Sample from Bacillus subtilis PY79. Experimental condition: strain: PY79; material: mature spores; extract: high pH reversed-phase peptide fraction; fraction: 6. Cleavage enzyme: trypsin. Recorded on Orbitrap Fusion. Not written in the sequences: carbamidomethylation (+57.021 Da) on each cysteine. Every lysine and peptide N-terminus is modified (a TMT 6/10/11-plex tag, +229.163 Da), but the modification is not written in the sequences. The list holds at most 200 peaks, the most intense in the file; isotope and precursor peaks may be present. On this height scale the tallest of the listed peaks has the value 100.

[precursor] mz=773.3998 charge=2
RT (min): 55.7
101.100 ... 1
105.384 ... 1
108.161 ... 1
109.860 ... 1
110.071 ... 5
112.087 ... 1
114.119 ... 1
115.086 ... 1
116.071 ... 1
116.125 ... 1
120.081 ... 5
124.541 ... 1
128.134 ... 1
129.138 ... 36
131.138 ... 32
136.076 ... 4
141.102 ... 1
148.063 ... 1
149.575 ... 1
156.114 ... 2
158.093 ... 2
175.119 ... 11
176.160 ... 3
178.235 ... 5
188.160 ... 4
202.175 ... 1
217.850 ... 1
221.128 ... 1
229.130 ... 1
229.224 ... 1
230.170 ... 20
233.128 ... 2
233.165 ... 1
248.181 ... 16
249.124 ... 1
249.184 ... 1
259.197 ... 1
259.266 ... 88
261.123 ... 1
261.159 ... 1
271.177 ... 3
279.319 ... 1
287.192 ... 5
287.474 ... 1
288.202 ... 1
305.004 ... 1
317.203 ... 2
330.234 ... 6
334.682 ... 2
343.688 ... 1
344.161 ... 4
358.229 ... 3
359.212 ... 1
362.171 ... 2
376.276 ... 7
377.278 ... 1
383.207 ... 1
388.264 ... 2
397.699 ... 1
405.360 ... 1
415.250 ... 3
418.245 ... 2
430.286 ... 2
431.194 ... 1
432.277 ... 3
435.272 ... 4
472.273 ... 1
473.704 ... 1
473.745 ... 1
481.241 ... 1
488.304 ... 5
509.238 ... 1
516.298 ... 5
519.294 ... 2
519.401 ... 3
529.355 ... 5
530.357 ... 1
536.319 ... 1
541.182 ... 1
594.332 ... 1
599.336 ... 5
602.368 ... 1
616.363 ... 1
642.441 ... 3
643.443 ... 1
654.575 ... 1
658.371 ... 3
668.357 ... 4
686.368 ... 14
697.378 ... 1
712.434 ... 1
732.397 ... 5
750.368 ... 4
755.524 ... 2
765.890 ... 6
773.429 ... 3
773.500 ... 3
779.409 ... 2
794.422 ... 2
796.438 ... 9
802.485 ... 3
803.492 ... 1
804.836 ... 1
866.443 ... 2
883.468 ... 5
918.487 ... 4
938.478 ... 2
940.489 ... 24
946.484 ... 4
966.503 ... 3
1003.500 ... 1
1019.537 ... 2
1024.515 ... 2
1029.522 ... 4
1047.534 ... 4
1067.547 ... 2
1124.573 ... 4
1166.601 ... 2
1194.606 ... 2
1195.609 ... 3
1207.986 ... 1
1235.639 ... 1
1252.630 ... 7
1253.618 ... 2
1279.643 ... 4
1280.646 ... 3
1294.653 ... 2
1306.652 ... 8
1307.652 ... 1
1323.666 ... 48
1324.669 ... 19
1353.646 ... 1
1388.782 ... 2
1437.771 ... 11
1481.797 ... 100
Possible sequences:
  GAGTM[Oxidation]SPYTFLR, 90%
Modified residues: oxidation on M5; Formula: C66[13C]4H109N16[15N]O20S; Mass error: -0.6 ppm; Protein match: Glycine--tRNA ligase alpha subunit (glyQ, P54380); Position in protein: 30-41; Organism: Bacillus subtilis
Assigned peaks: 112.087 Imm-R-NH3, 120.081 Imm-F, 128.134 tag reporter, 129.138 tag reporter, 131.138 tag reporter, 136.076 Imm-Y, 158.093 y1-NH3, 175.119 y1, 230.170 tag ion, 259.197 a1, 271.177 y2-NH3, 287.192 b1, 288.202 y2, 330.234 a2, 358.229 b2, 415.250 b3, 418.245 y3-NH3, 435.272 y3, 488.304 a4, 516.298 b4, 519.294 y4-NH3, 536.319 y4, 599.336 b5-CH4SO, 686.368 b6-CH4SO, 750.368 b6, 779.409 y6-NH3, 796.438 y6, 866.443 y7-NH3, 883.468 y7, 946.484 b8-CH4SO, 966.503 y8-CH4SO, 1047.534 b9-CH4SO, 1067.547 y9-CH4SO, 1124.573 y10-CH4SO, 1194.606 b10-CH4SO, 1195.609 y11-CH4SO